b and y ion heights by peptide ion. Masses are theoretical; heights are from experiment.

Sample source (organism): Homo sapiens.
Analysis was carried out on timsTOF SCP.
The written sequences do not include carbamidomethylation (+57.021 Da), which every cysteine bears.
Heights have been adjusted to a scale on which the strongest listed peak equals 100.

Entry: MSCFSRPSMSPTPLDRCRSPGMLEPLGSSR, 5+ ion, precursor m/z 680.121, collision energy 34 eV
406.204; 100 y4
477.202; 58 b8 2+
519.289; 39 y5
616.341; 63 y6
745.384; 93 y7
773.877; 82 y14 2+
1113.560; 55 y20 2+

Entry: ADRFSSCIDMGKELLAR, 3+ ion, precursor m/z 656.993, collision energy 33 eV
359.240; 54 y3
393.745; 94 y7 2+
459.266; 83 y8 2+
469.213; 32 b8 2+
472.324; 69 y4
490.241; 51 b4
516.779; 32 y9 2+
526.727; 67 b9 2+
577.273; 9 b5
601.367; 100 y5
664.305; 48 b6
696.852; 59 y12 2+
729.462; 78 y6
786.483; 67 y7
824.336; 24 b7
917.524; 46 y8
937.420; 59 b8
1032.551; 56 y9
1052.447; 22 b9

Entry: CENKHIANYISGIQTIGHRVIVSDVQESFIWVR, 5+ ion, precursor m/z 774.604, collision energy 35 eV
274.187; 35 y2
287.179; 88 y4 2+
391.684; 100 b6 2+
404.229; 39 y6 2+
427.203; 77 b7 2+
460.267; 77 y3
484.224; 61 b8 2+
532.218; 34 b4
532.780; 41 y8 2+
573.351; 90 y4
582.314; 67 y9 2+
622.298; 51 b10 2+
669.277; 42 b5
694.325; 22 b12 2+
720.419; 21 y5
750.867; 49 b13 2+
807.451; 47 y6
814.896; 55 b14 2+
936.494; 57 y7
967.441; 35 b8
985.534; 56 y16 2+
1064.552; 38 y8

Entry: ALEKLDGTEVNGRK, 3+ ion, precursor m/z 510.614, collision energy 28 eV
237.643; 14 y4 2+
287.177; 35 y5 2+
303.214; 22 y2
314.171; 14 b3
335.692; 11 b6 2+
351.698; 17 y6 2+
360.235; 54 y3
402.222; 6 y7 2+
430.733; 23 y8 2+
442.266; 10 b4
474.278; 100 y4
479.248; 21 b9 2+
488.246; 32 y9 2+
528.782; 14 b10 2+
544.788; 28 y10 2+
555.350; 22 b5
573.347; 93 y5
608.836; 14 y11 2+
614.314; 7 b12 2+
670.377; 24 b6
673.357; 25 y12 2+
702.389; 49 y6
727.398; 48 b7
729.899; 12 y13 2+
803.437; 20 y7
828.446; 15 b8
860.458; 3 y8
957.489; 4 b9
975.485; 19 y9
1056.557; 10 b10
1088.569; 7 y10

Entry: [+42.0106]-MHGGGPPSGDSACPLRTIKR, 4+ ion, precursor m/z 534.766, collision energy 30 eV
311.117; 28 b2
368.139; 12 b3
425.160; 33 b4
442.295; 7 y7 2+
482.182; 100 b5
517.346; 15 y4
522.311; 19 y8 2+
557.829; 12 y9 2+
579.234; 27 b6
601.345; 27 y10 2+
658.859; 17 y11 2+
687.370; 20 y12 2+
730.886; 24 y13 2+
732.306; 17 b15 2+
779.412; 29 y14 2+

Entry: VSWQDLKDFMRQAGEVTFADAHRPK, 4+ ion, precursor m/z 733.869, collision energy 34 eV
362.198; 68 y6 2+
373.187; 67 b3
397.717; 100 y7 2+
400.267; 45 y3
471.251; 65 y8 2+
501.246; 83 b4
521.775; 58 y9 2+
537.326; 56 y4
608.363; 75 y5
616.273; 51 b5
664.341; 87 y12 2+
703.848; 40 b11 2+
723.390; 82 y6
729.357; 11 b6
763.889; 34 y14 2+
794.427; 42 y7
831.906; 51 b14 2+
857.452; 63 b7
896.428; 83 b15 2+
907.460; 46 y16 2+
941.495; 33 y8
945.962; 82 b16 2+
972.479; 56 b8
980.994; 58 y17 2+

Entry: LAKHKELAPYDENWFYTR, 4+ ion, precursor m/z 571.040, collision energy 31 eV
276.167; 27 y2
313.223; 16 b3
354.214; 15 b6 2+
386.692; 3 y5 2+
410.756; 12 b7 2+
439.230; 100 y3
446.274; 33 b8 2+
450.282; 8 b4
494.801; 23 b9 2+
576.332; 9 b10 2+
578.377; 14 b5
586.298; 50 y4
633.846; 18 b11 2+
698.367; 23 b12 2+
707.420; 14 b6
755.388; 18 b13 2+
772.378; 25 y5
820.504; 16 b7
848.428; 11 b14 2+
852.389; 7 y13 2+
886.421; 9 y6
891.541; 18 b8
916.436; 8 y14 2+

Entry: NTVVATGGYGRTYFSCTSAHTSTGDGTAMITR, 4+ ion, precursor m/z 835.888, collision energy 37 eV
216.098; 54 b2
315.166; 100 b3
414.235; 31 b4
485.272; 49 b5
586.320; 15 b6
591.328; 72 y5
670.833; 50 b13 2+
674.320; 48 y13 2+
692.376; 34 y6
744.367; 42 b14 2+
749.397; 41 y7
753.354; 41 y15 2+
787.884; 48 b15 2+
803.878; 98 y16 2+
927.409; 41 y18 2+
1000.944; 35 y19 2+
1022.494; 15 y10
1109.526; 21 y11
1210.550; 17 b23 2+
1210.573; 29 y12

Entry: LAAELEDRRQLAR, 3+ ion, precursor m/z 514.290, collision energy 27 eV
359.240; 94 y3
385.208; 57 b4
400.254; 97 y6 2+
457.768; 78 y7 2+
487.299; 50 y4
498.292; 63 b5
527.786; 63 b9 2+
627.335; 41 b6
643.352; 100 y10 2+
643.400; 10 y5
648.357; 74 b11 2+
678.871; 33 y11 2+
683.875; 57 b12 2+
714.389; 51 y12 2+

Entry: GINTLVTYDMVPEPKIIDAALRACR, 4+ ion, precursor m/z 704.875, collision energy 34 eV
285.156; 13 b3
386.203; 21 b4
406.187; 28 y3
409.227; 20 y7 2+
499.287; 12 b5
523.282; 26 y9 2+
579.824; 28 y10 2+
598.356; 14 b6
643.872; 14 y11 2+
692.398; 14 y12 2+
756.919; 13 y13 2+
805.446; 100 y14 2+
817.446; 10 y7
854.980; 11 y15 2+
920.500; 13 y16 2+
978.014; 9 y17 2+
1045.557; 5 y9
1059.545; 10 y18 2+
1158.641; 2 y10
1159.603; 13 y20 2+

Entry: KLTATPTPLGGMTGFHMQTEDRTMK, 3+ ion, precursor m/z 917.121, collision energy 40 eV
414.271; 49 b4
515.319; 55 b5
535.302; 54 y4
638.792; 73 y10 2+
650.329; 51 y5
779.372; 15 y6
791.361; 24 y13 2+
880.419; 26 y7
923.556; 51 b9
1008.478; 89 y8
1018.971; 100 y18 2+
1037.599; 90 b11
1118.021; 52 y20 2+